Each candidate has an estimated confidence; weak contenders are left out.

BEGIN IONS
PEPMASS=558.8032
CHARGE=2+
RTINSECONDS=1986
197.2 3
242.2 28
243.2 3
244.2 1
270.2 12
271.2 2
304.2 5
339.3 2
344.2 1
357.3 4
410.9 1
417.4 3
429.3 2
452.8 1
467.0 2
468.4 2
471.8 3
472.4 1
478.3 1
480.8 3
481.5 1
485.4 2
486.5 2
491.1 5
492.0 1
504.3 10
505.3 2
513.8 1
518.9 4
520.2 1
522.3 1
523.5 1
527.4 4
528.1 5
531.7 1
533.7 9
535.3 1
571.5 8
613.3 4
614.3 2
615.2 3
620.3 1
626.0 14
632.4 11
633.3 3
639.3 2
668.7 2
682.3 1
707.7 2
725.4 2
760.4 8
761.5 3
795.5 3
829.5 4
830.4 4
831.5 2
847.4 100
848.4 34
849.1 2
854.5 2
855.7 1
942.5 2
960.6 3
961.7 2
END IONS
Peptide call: (cam)-VISQQSLER
Match confidence: 80%
Alternative assignments: anything else, probability 20%
Precursor neutral mass: 1115.592 Da
Matched peaks: 304.2 -> y2, 417.4 -> y3, 504.3 -> y4, 632.4 -> y5, 760.4 -> y6, 847.4 -> y7, 960.6 -> y8, 480.8 -> y8^2, 270.2 -> b2, 357.3 -> b3, 485.4 -> b4, 613.3 -> b5, 615.2 -> y5-17, 829.5 -> y7-18, 795.5 -> b7-18, 242.2 -> a2, 505.3 -> y4 isotope, 614.3 -> b5 isotope, 633.3 -> y5 isotope, 761.5 -> y6 isotope, 848.4 -> y7 isotope, 961.7 -> y8 isotope

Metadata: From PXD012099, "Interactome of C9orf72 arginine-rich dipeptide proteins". Sample: Drosophila melanogaster. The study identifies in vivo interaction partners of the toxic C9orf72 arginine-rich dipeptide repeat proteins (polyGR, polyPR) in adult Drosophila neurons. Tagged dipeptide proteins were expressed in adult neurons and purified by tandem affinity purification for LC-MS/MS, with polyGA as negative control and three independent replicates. Recorded for this sample: material: brain (adult neurons); genotype: elavGS-driven polyPR (90-100 repeats) with GSTAP tag; treatment: bait: polyPR; extract: tandem affinity purification (GSTAP). The protein sample was treated with trypsin for digestion. Which instrument and fragmentation? LTQ Orbitrap Velos and CID. Fragments were measured at unit resolution, so match them within 0.5 m/z.